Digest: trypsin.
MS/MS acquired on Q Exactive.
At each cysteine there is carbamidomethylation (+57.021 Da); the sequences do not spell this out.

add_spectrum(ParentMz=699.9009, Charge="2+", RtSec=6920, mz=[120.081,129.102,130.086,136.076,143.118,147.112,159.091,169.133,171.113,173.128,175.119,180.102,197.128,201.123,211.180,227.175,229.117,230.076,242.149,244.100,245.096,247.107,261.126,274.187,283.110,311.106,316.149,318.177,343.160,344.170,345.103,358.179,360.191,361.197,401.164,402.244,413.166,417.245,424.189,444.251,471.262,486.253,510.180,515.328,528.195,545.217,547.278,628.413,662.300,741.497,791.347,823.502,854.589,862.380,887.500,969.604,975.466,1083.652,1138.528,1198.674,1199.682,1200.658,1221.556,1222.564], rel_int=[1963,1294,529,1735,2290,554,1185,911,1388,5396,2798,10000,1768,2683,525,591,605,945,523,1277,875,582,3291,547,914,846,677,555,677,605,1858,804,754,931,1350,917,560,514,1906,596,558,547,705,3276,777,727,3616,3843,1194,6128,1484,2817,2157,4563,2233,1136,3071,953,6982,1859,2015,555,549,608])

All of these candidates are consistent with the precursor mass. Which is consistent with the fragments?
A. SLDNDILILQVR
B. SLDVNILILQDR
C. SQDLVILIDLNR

A fits best. Count the b and y ions that match: 12 for A, 5 for B and 2 for C.

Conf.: secure, 99%
Ions assigned:
741.497	y6
173.128	a2
628.413	y5
515.328	y4
175.119	y1
201.123	b2
1199.682	y10 13C
1198.674	y10
345.103	int(DND)
969.604	y8
1083.652	y9
402.244	y3
528.195	b5-NH3
545.217	b5
316.149	b3
343.160	int(LDN)
413.166	b4-NH3
274.187	y2
Probably mixed in: IM(ox)YLAEDWWR, charge 2, m/z 699.83; its peaks: b2 261.126, y2 361.197, b3 424.189, y3 547.278, y4 662.300, y5 791.347, y6 862.380, y7 975.466, y8 1138.528